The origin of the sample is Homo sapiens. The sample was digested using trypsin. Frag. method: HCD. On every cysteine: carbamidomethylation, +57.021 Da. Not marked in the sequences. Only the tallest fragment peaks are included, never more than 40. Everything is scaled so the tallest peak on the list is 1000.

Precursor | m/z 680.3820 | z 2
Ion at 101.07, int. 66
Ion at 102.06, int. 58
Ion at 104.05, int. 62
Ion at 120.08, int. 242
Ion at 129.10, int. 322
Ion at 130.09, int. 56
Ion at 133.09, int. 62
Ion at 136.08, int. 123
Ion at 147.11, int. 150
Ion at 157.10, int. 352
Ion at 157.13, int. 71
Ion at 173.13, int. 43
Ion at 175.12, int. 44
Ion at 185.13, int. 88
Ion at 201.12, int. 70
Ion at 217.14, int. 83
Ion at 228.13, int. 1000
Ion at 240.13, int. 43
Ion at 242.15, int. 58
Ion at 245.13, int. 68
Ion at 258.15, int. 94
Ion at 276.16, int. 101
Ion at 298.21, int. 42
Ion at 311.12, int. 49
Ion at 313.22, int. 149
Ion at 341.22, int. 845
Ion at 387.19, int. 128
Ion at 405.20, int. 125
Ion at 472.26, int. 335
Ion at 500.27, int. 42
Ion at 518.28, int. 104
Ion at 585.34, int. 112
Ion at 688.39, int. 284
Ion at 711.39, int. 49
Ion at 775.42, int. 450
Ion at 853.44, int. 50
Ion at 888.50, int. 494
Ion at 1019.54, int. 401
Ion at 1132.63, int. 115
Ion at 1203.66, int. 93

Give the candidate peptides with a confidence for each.
[Carbamyl]-LALMLSGLIEEK (almost certain)

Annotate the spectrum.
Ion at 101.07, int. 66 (?)
Ion at 102.06, int. 58 (immonium E)
Ion at 104.05, int. 62 (immonium M)
Ion at 120.08, int. 242 (?)
Ion at 129.10, int. 322 (a1)
Ion at 130.09, int. 56 (y1-NH3)
Ion at 133.09, int. 62 (?)
Ion at 136.08, int. 123 (?)
Ion at 147.11, int. 150 (y1)
Ion at 157.10, int. 352 (b1)
Ion at 157.13, int. 71 (AL-CO internal)
Ion at 173.13, int. 43 (LS-CO internal)
Ion at 175.12, int. 44 (?)
Ion at 185.13, int. 88 (AL internal)
Ion at 201.12, int. 70 (LS internal)
Ion at 217.14, int. 83 (LM-CO internal)
Ion at 228.13, int. 1000 (b2)
Ion at 240.13, int. 43 (?)
Ion at 242.15, int. 58 (?)
Ion at 245.13, int. 68 (LM internal)
Ion at 258.15, int. 94 (y2-H2O)
Ion at 276.16, int. 101 (y2)
Ion at 298.21, int. 42 (?)
Ion at 311.12, int. 49 (?)
Ion at 313.22, int. 149 (a3)
Ion at 341.22, int. 845 (b3)
Ion at 387.19, int. 128 (y3-H2O)
Ion at 405.20, int. 125 (y3)
Ion at 472.26, int. 335 (b4)
Ion at 500.27, int. 42 (y4-H2O)
Ion at 518.28, int. 104 (y4)
Ion at 585.34, int. 112 (b5)
Ion at 688.39, int. 284 (y6)
Ion at 711.39, int. 49 (b7-H2O)
Ion at 775.42, int. 450 (y7)
Ion at 853.44, int. 50 (?)
Ion at 888.50, int. 494 (y8)
Ion at 1019.54, int. 401 (y9)
Ion at 1132.63, int. 115 (y10)
Ion at 1203.66, int. 93 (y11)

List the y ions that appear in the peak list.
y1, y2, y3, y4, y6, y7, y8, y9, y10 and y11.

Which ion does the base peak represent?
m/z 228.13 is labelled b2, which refers to the first 2 residues (LA), charge 1+.

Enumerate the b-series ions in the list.
b1, b2, b3, b4 and b5.